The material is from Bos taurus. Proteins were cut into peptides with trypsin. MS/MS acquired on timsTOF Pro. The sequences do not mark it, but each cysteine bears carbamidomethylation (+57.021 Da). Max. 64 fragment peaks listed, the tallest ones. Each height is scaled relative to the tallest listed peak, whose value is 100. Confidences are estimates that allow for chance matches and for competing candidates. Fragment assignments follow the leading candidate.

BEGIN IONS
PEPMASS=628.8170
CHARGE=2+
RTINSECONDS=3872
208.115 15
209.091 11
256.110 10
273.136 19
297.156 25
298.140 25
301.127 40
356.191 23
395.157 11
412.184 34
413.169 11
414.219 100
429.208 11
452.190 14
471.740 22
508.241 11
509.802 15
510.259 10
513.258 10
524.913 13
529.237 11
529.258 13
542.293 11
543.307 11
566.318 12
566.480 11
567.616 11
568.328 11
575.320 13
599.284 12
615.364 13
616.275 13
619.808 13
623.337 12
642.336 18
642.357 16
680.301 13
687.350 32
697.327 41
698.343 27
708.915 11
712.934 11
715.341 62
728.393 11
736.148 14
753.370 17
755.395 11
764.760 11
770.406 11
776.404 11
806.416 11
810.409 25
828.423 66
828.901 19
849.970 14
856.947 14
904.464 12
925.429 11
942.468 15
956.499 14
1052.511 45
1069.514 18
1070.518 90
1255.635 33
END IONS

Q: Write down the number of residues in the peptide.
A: 11 amino acid residues.

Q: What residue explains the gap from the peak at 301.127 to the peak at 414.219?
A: Gap 113.092: leucine or isoleucine (L/I), residue mass 113.084.

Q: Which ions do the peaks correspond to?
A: 414.219 = b3, 1070.518 = b9, 828.423 = b7, 715.341 = b6, 1052.511 = b9-H2O, 697.327 = b6-H2O, 301.127 = b2, 412.184 = y4-NH3, 810.409 = b7-H2O, 297.156 = y3-H2O, 298.140 = y3-NH3, 356.191 = internal INQ, 273.136 = a2, 942.468 = b8, 956.499 = y9, 616.275 = b5, 619.808 = precursor-H2O++, 429.208 = y4, 529.237 = b4, 542.293 = y5, 925.429 = b8-NH3, 728.393 = y7

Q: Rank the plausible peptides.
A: NWIDSVINQPA, near certain, 99%